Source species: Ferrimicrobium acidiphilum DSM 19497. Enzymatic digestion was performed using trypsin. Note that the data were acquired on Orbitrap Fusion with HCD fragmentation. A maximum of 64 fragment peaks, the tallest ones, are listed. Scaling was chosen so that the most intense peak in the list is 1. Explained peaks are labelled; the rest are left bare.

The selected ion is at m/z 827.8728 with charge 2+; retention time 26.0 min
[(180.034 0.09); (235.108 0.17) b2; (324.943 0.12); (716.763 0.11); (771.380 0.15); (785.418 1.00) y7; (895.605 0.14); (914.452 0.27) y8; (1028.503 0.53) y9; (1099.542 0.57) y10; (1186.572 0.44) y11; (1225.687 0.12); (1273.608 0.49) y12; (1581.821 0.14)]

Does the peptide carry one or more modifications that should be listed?
Yes (oxidation on M3).

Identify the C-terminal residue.
Arginine (R)

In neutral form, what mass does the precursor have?
With 1.00728 as the proton mass, (m/z − 1.00728) × 2 = 1653.731 Da.

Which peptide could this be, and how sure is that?
YAM[+15.9949]SSANEPIEEAAR (99%)

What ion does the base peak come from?
The peak at m/z 785.418 belongs to y7, i.e. the last 7 residues (PIEEAAR), charge 1+.

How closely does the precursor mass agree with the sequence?
Referenced to the computed m/z of 827.8725, the error is +0.4 ppm.